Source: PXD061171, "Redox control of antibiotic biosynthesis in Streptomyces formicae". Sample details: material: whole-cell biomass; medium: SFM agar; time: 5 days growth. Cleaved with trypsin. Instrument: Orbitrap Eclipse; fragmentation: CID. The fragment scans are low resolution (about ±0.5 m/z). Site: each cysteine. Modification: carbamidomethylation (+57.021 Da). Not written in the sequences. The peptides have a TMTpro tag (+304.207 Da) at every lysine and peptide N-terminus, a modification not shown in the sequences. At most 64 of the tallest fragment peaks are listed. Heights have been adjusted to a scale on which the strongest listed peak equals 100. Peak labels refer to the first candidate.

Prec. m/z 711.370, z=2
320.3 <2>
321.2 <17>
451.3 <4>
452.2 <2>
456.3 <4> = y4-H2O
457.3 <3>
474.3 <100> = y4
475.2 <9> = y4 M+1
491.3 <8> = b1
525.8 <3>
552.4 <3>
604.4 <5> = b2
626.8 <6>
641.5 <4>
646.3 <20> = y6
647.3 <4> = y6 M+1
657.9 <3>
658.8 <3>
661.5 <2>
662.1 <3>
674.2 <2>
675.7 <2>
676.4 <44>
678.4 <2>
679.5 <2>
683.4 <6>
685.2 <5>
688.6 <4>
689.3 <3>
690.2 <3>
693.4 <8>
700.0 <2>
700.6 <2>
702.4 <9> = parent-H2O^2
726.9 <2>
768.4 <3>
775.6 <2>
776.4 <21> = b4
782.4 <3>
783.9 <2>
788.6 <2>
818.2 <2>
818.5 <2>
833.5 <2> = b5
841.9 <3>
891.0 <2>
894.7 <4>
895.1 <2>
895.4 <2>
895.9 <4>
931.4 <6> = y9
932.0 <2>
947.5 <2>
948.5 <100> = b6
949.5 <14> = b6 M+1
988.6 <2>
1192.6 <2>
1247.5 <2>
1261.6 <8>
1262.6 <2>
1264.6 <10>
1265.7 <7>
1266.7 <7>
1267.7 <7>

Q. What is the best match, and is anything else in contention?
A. WLGDGDPTTR (0.99)

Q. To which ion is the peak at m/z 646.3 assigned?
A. Ion y6 is the peak at m/z 646.3: the last 6 residues (GDPTTR), charge 1+.